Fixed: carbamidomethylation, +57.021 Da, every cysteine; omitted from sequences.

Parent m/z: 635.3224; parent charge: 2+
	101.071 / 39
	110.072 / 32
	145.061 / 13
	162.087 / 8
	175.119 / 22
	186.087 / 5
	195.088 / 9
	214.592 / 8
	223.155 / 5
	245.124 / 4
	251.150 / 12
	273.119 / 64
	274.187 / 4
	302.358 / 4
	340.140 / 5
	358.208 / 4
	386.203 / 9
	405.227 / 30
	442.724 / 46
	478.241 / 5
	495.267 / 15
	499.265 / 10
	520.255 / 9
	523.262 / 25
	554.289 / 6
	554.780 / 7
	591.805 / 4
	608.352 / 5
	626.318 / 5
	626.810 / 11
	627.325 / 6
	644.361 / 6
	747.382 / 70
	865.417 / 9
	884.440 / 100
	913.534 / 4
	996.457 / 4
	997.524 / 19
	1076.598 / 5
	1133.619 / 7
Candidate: SGQIHLNDMVR
Confidence in the match: 99%
Competing matches: none
Calculated mass: 1268.6296 Da
Matched intensity: 89%
Precursor neutral mass: 1268.630 Da
Residues whose order the peaks leave open: L6-N7
Fragment annotation: 101.071 = immonium Q | 110.072 = immonium H | 145.061 = b2 | 175.119 = y1 | 186.087 = internal GQ | 223.155 = internal IH-CO | 245.124 = a3 | 251.150 = internal IH | 273.119 = b3 | 274.187 = y2 | 358.208 = a4 | 386.203 = b4 | 405.227 = y3 | 442.724 = y7++ | 495.267 = a5 | 499.265 = y8++ | 520.255 = y4 | 523.262 = b5 | 554.289 = y9-H2O++ | 554.780 = y9-NH3++ | 591.805 = y10++ | 626.318 = prec-H2O++ | 626.810 = prec-NH3++ | 747.382 = y6 | 865.417 = b8 | 884.440 = y7 | 996.457 = b9 | 997.524 = y8

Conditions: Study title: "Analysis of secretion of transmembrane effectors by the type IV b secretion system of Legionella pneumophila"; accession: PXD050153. Taxon: Legionella pneumophila. The sample was digested using trypsin. How were the spectra acquired? On Q Exactive, using HCD.